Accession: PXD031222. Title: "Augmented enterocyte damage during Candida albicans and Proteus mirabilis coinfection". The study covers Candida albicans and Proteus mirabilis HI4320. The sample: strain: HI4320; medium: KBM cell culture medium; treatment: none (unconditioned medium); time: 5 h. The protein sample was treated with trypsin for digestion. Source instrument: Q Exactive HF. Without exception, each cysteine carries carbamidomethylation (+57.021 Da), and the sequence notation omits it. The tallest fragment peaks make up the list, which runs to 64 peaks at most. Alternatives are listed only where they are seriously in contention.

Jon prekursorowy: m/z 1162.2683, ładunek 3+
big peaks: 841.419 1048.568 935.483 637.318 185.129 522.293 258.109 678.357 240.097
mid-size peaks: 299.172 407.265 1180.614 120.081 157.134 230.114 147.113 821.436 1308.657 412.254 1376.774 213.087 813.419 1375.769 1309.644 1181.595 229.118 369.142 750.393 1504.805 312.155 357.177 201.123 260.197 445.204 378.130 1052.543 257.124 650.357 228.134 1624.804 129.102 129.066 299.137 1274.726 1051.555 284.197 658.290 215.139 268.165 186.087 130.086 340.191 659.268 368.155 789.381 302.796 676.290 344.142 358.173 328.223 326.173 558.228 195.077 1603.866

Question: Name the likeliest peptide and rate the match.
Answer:
  ALVEQHYPLEQSTQQEVETLLINAIDDFIK | secure

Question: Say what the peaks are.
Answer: 120.081 imm F; 129.102 y1-H2O; 130.086 y1-NH3; 147.113 y1; 157.134 a2; 185.129 b2; 186.087 internal NA; 201.123 internal VE-CO; 215.139 internal TL; 228.134 internal IN; 229.118 internal VE; 230.114 internal TQ; 240.097 internal EQ-H2O; 257.124 internal QQ; 258.109 internal EQ; 260.197 y2; 284.197 b3; 299.172 internal INA; 328.223 internal TLL; 344.142 internal IDD; 357.177 internal VEQ; 358.173 internal TQQ; 378.130 internal DDF; 407.265 y3; 412.254 internal LINA; 445.204 internal QSTQ; 522.293 y4; 558.228 internal EQHY; 637.318 y5; 650.357 a6; 678.357 b6; 821.436 y7; 841.419 b7; 935.483 y8; 1048.568 y9; 1051.555 b9; 1274.726 y11; 1308.657 b11; 1624.804 b14

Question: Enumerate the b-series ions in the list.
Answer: b2, b3, b6, b7, b9, b11 and b14.